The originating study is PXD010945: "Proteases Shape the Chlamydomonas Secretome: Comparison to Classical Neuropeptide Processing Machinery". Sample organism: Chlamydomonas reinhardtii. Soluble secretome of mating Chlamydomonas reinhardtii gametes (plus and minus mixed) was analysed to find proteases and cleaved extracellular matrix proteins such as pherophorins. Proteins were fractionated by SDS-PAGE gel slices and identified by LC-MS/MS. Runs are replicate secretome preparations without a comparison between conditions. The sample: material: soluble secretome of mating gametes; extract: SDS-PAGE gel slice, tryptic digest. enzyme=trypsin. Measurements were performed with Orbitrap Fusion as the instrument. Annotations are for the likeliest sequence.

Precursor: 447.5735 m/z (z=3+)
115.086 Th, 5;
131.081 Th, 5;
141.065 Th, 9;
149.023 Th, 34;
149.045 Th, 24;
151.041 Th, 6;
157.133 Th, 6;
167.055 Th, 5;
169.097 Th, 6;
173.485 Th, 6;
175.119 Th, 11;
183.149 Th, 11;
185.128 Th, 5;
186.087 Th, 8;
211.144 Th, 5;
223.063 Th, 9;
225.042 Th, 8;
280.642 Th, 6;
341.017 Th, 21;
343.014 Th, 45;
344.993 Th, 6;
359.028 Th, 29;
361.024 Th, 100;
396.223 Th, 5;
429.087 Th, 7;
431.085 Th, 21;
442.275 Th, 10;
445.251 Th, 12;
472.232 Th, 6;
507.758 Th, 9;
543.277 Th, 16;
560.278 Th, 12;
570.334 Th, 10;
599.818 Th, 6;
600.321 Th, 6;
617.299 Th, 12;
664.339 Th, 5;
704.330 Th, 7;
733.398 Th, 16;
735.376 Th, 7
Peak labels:
mz,ion
175.119,y1+ +R
442.275,y4+ +PAV
570.334,y5+ +Q
733.398,y6+ +Y
507.758,y9++ +SGH
543.277,y10++ +A
599.818,y11++ +L
396.223,b5-H2O+
115.086,a2+
600.321,y11++ iso1
Proposed sequence: AALASGHYQPAVR
Certainty: 99%
Elemental formula: C59H93N19O17 | Theoretical neutral mass: 1339.6997 Da | Precursor error: -0.8 ppm | Taxon: Chlamydomonas reinhardtii | Measured neutral mass: 1339.699 Da